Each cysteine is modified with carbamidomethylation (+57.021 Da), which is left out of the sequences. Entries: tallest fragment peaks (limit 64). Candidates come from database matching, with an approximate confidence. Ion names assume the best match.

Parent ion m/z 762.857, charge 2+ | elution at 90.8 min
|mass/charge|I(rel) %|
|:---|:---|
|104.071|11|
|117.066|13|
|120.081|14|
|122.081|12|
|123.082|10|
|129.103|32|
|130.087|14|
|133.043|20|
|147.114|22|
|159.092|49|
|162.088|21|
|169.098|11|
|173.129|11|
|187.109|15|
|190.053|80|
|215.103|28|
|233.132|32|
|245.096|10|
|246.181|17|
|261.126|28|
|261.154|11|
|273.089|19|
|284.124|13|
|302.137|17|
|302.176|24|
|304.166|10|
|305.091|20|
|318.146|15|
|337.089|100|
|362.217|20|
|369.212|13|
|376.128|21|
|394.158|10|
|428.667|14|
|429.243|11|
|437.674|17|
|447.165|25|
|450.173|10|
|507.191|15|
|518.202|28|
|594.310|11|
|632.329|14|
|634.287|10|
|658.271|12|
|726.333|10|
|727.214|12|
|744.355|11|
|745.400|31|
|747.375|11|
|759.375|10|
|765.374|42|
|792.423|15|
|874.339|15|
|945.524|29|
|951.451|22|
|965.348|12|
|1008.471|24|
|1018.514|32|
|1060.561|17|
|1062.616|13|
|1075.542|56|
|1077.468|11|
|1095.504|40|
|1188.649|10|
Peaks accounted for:
120.08	imm(F)
129.10	y1-H2O
130.09	y1-NH3
147.11	y1
190.05	b1
246.18	y2
273.09	b2-CH4SO
284.12	int(GPE)
304.17	int(GFV)
318.15	int(M(+15.99)LG)
337.09	b2
450.17	b3
507.19	b4
792.42	y8
1018.51	y10
1075.54	y11
Putative IDs:
- (+42.01)-M(+15.99)M(+15.99)LGPEGGEGFVVK, 0.99
Theoretical neutral mass: 1523.7000 Da
Intensity explained: 35%
Bond coverage: 7 of 13
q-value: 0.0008
From protein: Heterogeneous nuclear ribonucleoprotein F (HNRNPF, P52597)
Neutral mass: 1523.699 Da
Stretches of unproven order: P5-E6, G7-V12

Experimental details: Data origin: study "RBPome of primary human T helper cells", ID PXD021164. Material from Homo sapiens was analysed. Recorded for this sample: material: induced regulatory CD4+ T cells; treatment: UV crosslinking; extract: oligo-dT RNA interactome capture eluate, RNase treated. The enzyme used for digestion was trypsin. The measurements used Q Exactive HF as the mass spectrometer and HCD for fragmentation.